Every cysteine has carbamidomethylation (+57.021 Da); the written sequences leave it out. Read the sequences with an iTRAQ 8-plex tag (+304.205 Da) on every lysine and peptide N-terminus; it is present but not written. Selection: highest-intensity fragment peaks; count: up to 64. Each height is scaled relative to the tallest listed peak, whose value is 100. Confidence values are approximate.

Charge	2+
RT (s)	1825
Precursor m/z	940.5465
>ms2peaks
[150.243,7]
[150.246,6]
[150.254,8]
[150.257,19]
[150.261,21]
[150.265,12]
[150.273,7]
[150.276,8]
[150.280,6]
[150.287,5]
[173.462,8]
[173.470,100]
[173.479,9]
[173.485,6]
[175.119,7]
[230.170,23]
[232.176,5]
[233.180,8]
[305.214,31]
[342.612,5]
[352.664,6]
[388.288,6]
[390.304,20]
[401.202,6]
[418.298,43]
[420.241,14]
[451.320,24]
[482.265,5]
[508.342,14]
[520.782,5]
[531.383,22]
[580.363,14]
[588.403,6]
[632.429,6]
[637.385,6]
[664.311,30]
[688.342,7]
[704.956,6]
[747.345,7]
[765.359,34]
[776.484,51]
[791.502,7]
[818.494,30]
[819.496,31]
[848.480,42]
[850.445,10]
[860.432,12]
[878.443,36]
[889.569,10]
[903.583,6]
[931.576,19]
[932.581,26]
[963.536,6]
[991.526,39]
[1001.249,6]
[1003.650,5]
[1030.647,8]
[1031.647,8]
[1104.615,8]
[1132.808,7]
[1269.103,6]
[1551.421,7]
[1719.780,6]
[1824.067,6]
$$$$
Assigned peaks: 305.214 cleaved tag | 420.241 b1 | 451.320 y1 | 580.363 y2 | 664.311 b3 | 747.345 b4-18 | 765.359 b4 | 776.484 y4 | 850.445 a5 | 860.432 b5-18 | 878.443 b5 | 889.569 y5 | 963.536 a6 | 991.526 b6 | 1104.615 b7
ID: DEDTILIPVEK, 99%
Modifications: only the fixed ones
Chemical formula: C70[13C]14H142N18[15N]2O27
Monoisotopic mass: 1879.0764 Da
Precursor mass error: +1.1 ppm
Matched intensity: 34%
Cleavages seen: 8 of 10
Source protein: Protein KRI1 (KRI1, P42846)
Position in protein: 561-571
Taxon: Saccharomyces cerevisiae
Neutral mass: 1879.078 Da

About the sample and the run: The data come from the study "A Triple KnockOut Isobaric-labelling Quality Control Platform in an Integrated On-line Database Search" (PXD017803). The sample was prepared from Saccharomyces cerevisiae. The study presents a quality control platform for isobaric-tag (TMTpro) quantification built on a Triple Knock-Out yeast digest standard, in which knockout channels reveal ratio compression from ion interference. Labelled standard digests are acquired with different acquisition methods to compare interference and instrument performance. Yeast digests labelled with TMTpro following the SL-TMT protocol; analysed on Orbitrap Fusion/Fusion Lumos by real-time search SPS-MS3 or high-resolution MS2. The digest was prepared with trypsin. Dissociation method: HCD.